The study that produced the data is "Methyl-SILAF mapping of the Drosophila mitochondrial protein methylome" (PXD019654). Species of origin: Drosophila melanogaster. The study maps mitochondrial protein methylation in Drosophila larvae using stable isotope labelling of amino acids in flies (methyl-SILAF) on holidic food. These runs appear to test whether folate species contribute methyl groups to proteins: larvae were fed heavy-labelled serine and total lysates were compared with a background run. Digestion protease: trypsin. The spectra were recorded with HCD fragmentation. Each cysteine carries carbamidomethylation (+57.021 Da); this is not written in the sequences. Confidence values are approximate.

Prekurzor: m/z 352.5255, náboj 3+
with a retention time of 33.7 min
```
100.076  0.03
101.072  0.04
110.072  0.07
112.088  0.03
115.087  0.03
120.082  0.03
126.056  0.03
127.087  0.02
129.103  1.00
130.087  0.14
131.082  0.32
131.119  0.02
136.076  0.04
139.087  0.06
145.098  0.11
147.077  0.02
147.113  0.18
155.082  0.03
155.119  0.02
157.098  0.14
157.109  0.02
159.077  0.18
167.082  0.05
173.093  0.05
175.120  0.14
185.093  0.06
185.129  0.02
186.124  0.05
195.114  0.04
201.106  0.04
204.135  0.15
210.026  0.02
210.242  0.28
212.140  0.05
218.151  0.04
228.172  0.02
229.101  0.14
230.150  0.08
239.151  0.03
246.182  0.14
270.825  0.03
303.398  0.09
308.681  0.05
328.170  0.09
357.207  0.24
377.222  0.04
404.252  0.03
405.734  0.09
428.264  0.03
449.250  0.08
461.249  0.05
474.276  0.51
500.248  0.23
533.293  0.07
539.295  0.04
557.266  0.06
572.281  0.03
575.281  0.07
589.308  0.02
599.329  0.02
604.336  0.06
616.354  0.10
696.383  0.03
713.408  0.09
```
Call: SASPPPSTRR
ID confidence: confident
Chemical formula: C43H74N16O15
Calculated mass: 1054.5520 Da
Precursor mass error: +2.6 ppm
Share of listed intensity explained: 24%
Backbone bonds with an ion: 5 of 9
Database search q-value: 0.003
From protein: Coiled-coil-helix-coiled-coil-helix domain containing 2, isoform A (Chchd2, Q9VX77)
Stretches of unproven order: S1-A2, P6-R9
Ions assigned: 175.120 [y1] | 616.354 [y5] | 308.681 [y5++] | 713.408 [y6] | 357.207 [y6++] | 405.734 [y7++] | 270.825 [y7+++] | 449.250 [y8++] | 159.077 [b2] | 157.109 [y1-H2O] | 599.329 [y5-NH3] | 696.383 [y6-NH3] | 131.082 [a2] | 539.295 [internal PPSTR] | 112.088 [Imm-R-NH3]